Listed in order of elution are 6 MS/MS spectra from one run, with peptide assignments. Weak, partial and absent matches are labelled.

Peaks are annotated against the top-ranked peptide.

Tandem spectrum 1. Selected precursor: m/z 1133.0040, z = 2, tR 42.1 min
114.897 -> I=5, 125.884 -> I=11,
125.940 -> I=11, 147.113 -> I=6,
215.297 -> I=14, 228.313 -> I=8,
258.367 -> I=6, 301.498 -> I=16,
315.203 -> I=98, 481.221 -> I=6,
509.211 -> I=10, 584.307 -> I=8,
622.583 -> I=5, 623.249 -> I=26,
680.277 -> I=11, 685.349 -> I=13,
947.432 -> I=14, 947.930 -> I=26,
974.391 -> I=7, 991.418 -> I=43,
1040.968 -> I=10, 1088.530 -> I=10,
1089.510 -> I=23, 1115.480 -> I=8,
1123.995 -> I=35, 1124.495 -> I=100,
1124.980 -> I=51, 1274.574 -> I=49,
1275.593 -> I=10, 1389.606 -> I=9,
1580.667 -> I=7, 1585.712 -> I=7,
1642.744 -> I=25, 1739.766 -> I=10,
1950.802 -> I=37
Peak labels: 147.113 (y1), 315.203 (y3), 584.307 (y6), 685.349 (y7), 1089.510 (y11), 1274.574 (y13), 1389.606 (y14), 1585.712 (y16), 1642.744 (y17), 947.432 (y19^2), 509.211 (b5), 623.249 (b6), 680.277 (b7), 991.418 (b10), 1580.667 (b16), 1950.802 (b20), 1739.766 (y18-NH3), 974.391 (b10-NH3), 1123.995 (p-H2O^2), 1124.495 (p-NH3^2), 947.930 (y19^2 isotope)
Proposed sequence: ANGEHNGPVN(deam)GQSSTETGPDPAK (99%)
PTMs: deamidation on N10; Formula: C91H141N29O39; Error: -0.3 ppm; Bonds covered: 11 of 22

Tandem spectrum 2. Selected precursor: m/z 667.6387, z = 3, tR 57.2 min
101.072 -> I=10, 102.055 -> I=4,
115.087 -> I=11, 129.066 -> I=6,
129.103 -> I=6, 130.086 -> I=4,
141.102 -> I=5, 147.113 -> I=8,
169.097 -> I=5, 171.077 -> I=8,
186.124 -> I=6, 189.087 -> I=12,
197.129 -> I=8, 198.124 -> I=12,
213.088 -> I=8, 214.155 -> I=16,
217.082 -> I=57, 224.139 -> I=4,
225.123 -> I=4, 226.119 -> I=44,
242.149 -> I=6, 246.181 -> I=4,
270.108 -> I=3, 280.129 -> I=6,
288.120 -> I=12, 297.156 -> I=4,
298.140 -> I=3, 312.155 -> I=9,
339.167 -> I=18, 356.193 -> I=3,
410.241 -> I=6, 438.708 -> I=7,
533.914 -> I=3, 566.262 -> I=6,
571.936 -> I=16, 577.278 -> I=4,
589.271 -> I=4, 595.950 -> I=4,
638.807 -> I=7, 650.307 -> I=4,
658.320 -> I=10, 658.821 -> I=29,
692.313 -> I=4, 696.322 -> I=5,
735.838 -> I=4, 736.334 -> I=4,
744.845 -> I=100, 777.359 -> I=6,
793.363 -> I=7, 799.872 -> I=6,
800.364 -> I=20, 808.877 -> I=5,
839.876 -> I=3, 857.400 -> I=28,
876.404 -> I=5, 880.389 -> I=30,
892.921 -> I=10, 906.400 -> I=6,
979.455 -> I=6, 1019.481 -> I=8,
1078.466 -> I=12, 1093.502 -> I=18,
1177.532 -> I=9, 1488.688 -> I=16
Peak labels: 147.113 (y1), 876.404 (y6), 438.708 (y6^2), 1078.466 (y8), 1177.532 (y9), 589.271 (y9^2), 638.807 (y10^2), 696.322 (y11^2), 1488.688 (y12), 744.845 (y12^2), 808.877 (y13^2), 857.400 (y14^2), 571.936 (y14^3), 892.921 (y15^2), 217.082 (b2), 288.120 (b3), 129.103 (y1-H2O), 130.086 (y1-NH3), 735.838 (y12-H2O^2), 736.334 (y12-NH3^2), 799.872 (y13-H2O^2), 800.364 (y13-NH3^2), 270.108 (b3-H2O), 189.087 (a2), 141.102 (internal-AP-CO), 169.097 (internal-AP), 198.124 (internal-PQ-CO), 213.088 (internal-PD), 226.119 (internal-PQ), 297.156 (internal-APQ), 312.155 (internal-PDV), 101.072 (immonium Q), 102.055 (immonium E)
Proposed sequence: TDAPQPDVVSDE(cam)REEEK (20%); TDAPQPDVVSDERE(cam)EEK (20%); TDAPQPDVVSDEREE(cam)EK (20%); TDAPQPDVVSDEREEE(cam)K (15%)
Too few site-determining ions to place the modification firmly.

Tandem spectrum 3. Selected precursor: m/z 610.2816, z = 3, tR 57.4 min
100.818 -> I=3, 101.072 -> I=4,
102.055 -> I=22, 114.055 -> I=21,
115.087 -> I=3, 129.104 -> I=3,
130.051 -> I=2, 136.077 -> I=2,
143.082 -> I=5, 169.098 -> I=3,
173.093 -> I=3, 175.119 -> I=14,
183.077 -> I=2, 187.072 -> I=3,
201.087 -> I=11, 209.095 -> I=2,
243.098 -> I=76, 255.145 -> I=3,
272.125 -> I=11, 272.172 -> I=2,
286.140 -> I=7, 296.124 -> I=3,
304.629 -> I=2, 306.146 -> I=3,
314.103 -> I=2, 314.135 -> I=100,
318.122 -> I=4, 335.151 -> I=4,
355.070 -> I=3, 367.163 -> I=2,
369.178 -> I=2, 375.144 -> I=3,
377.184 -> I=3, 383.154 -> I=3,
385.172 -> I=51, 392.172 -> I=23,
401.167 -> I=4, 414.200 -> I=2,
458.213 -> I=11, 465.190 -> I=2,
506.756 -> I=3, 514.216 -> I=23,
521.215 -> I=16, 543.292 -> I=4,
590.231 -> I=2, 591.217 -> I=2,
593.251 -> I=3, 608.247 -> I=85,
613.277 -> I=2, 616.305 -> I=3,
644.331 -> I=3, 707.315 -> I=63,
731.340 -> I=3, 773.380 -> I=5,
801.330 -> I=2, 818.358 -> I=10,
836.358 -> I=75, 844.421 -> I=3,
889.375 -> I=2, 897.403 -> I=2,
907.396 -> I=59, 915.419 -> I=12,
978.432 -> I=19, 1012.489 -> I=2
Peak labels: 175.119 (y1), 272.172 (y2), 616.305 (y5), 731.340 (y6), 818.358 (y7), 915.419 (y8), 458.213 (y8^2), 187.072 (b2), 414.200 (b4), 255.145 (y2-NH3), 897.403 (b9-NH3), 101.072 (immonium Q), 102.055 (immonium E)
Proposed sequence: GEQVSQN(deam)GLPSDQESPR (75%)

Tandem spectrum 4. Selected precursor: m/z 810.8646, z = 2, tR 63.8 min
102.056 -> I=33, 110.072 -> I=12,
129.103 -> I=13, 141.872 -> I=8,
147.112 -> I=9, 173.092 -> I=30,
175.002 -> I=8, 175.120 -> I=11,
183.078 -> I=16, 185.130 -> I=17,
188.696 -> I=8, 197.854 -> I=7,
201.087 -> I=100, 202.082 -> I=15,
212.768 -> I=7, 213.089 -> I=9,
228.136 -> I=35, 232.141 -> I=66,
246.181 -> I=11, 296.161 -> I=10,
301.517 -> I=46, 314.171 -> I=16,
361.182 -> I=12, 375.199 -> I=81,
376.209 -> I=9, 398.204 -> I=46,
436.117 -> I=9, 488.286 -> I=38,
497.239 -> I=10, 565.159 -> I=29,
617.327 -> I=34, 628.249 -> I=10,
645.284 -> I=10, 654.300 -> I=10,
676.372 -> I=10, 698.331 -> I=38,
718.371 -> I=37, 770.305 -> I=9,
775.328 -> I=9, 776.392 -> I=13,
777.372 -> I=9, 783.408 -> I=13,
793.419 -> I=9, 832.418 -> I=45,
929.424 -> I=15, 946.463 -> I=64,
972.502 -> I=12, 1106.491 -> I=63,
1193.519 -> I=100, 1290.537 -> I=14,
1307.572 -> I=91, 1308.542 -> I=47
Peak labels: 175.120 (y1), 232.141 (y2), 375.199 (y3), 488.286 (y4), 617.327 (y5), 718.371 (y6), 832.418 (y7), 946.463 (y8), 1106.491 (y9), 1193.519 (y10), 1307.572 (y11), 201.087 (b2), 314.171 (b3), 929.424 (y8-NH3), 1290.537 (y11-NH3), 645.284 (y11-H2O^2), 183.078 (b2-H2O), 296.161 (b3-H2O), 497.239 (b5-H2O), 102.056 (a1), 173.092 (a2), 185.130 (internal-AL), 202.082 (internal-NS), 228.136 (internal-LN)
Proposed sequence: EALNSC(cam)NNTEIE(me)GR (90%)
PTMs: carbamidomethylation on C6 and methylation on E12; Formula: C63H105N21O27S; Error: -3.9 ppm; Bonds covered: 12 of 13

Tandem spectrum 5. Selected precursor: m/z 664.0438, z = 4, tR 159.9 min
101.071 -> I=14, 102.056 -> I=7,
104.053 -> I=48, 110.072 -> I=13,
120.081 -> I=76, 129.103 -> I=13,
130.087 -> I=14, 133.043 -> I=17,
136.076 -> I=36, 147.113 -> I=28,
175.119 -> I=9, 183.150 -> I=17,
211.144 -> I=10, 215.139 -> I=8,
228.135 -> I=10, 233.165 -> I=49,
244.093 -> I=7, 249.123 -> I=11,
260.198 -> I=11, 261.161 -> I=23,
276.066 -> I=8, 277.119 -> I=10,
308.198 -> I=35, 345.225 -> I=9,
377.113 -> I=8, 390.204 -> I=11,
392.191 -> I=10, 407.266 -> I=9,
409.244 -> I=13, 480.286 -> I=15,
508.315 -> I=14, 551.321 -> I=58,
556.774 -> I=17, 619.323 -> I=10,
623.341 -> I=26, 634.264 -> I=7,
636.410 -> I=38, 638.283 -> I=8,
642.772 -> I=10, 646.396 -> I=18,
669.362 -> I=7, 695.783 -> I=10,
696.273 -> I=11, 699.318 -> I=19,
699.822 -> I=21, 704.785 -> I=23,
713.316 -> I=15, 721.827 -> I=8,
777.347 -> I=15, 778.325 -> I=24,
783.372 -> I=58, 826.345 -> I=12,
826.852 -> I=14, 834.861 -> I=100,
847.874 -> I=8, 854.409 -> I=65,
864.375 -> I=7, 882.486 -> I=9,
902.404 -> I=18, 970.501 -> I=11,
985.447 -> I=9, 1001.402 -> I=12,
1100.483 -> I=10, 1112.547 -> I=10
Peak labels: 147.113 (y1), 260.198 (y2), 407.266 (y3), 508.315 (y4), 623.341 (y5), 783.372 (y6), 392.191 (y6^2), 854.409 (y7), 985.447 (y8), 1100.483 (y9), 261.161 (b2), 390.204 (b3), 713.316 (b12^2), 777.347 (b13^2), 834.861 (b14^2), 129.103 (y1-H2O), 130.087 (y1-NH3), 826.345 (b14-NH3^2), 233.165 (a2), 228.135 (internal-VQ), 244.093 (internal-QD), 249.123 (internal-TF), 276.066 (internal-C(cam)D), 277.119 (internal-FE), 377.113 (internal-C(cam)DT), 101.071 (immonium Q), 102.056 (immonium E), 104.053 (immonium M), 110.072 (immonium H), 120.081 (immonium F), 133.043 (immonium C(cam)), 826.852 (b14-NH3^2 isotope)
Proposed sequence: LFEFMHETHD(-h2o)GVQDMAC(cam)DTFIK (45%); LFEFMHET(-h2o)HDGVQDMAC(cam)DTFIK (25%); LFEFMHE(-h2o)THDGVQDMAC(cam)DTFIK (15%)
Too few site-determining ions to place the modification firmly.

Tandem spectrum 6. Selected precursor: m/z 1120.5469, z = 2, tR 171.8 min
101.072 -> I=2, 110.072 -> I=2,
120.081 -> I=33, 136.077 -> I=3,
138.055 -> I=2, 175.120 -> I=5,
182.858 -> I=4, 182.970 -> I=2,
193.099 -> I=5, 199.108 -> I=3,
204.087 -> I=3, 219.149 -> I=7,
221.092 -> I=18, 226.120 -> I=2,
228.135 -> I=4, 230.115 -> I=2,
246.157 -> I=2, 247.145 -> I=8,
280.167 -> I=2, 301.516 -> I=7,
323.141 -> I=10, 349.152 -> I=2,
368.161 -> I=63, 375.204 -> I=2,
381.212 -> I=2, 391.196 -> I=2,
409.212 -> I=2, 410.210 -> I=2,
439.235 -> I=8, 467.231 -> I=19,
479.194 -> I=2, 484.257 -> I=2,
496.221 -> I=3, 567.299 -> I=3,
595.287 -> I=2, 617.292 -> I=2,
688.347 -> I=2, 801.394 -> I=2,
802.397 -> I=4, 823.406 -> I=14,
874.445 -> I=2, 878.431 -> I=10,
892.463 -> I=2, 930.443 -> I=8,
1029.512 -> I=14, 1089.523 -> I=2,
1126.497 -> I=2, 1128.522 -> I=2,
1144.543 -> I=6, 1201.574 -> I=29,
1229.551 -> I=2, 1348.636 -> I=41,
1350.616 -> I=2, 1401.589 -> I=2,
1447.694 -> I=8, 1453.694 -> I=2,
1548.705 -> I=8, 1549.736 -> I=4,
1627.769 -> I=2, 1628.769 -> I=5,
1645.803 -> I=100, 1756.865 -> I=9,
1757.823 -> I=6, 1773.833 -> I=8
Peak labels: 175.120 (y1), 246.157 (y2), 802.397 (y7), 930.443 (y8), 1029.512 (y9), 1144.543 (y10), 1201.574 (y11), 1348.636 (y12), 1447.694 (y13), 1645.803 (y15), 823.406 (y15^2), 221.092 (b2), 368.161 (b3), 467.231 (b4), 595.287 (b5), 892.463 (b8), 688.347 (y6-NH3), 1627.769 (y15-H2O), 1628.769 (y15-NH3), 878.431 (y16-H2O^2), 874.445 (b8-H2O), 193.099 (a2), 439.235 (a4), 199.108 (internal-PT), 219.149 (internal-FV-CO), 226.120 (internal-QP), 228.135 (internal-VQ), 247.145 (internal-FV), 375.204 (internal-FVQ), 410.210 (internal-YFV), 617.292 (internal-PTVFGD), 101.072 (immonium Q), 120.081 (immonium F), 136.077 (immonium Y)
Proposed sequence: GYFVQPTVFGDVQD(-h2o)NMTIAR (85%)
PTMs: dehydration on D14; Formula: C101H150N26O30S; Error: +2.7 ppm; Bonds covered: 13 of 19

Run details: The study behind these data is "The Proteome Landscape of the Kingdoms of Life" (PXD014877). Proteolytic enzyme: trypsin. The measurements used Q Exactive as the mass spectrometer and HCD for fragmentation.